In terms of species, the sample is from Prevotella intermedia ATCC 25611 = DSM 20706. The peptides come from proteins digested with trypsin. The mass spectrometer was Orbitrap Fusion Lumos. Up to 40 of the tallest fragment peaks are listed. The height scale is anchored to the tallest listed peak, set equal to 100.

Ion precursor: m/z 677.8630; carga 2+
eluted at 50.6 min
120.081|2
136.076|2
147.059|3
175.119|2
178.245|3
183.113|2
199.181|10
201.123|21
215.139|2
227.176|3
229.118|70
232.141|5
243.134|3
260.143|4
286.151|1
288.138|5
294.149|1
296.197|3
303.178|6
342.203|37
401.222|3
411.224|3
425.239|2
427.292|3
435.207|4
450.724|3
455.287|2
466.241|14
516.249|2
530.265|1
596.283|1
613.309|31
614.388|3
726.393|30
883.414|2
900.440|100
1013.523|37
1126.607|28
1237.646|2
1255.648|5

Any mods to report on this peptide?
Yes. What should be reported: propionamide on C5.

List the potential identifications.
1) VELIC[Propionamide]LFYAGR, highly likely

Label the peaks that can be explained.
120.08: immonium F; 136.08: immonium Y; 175.12: y1; 199.18: int LI-CO; 201.12: a2; 215.14: int EL-CO; 227.18: int LI; 229.12: b2; 232.14: y2; 243.13: int EL; 260.14: int IC[Propionamide]-CO; 286.15: y3-NH3; 288.14: int IC[Propionamide]; 303.18: y3; 342.20: b3; 401.22: int LIC[Propionamide]; 427.29: a4; 435.21: int C[Propionamide]LF; 450.72: y7 2+; 455.29: b4; 466.24: y4; 530.27: int ELIC[Propionamide]; 596.28: y5-NH3; 613.31: y5; 726.39: y6; 883.41: y7-NH3; 900.44: y7; 1013.52: y8; 1126.61: y9; 1237.65: y10-H2O; 1255.65: y10

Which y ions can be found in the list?
y1, y2, y3, y4, y5, y6, y7, y8, y9 and y10.

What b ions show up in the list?
b2, b3 and b4.

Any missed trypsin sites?
Zero missed sites.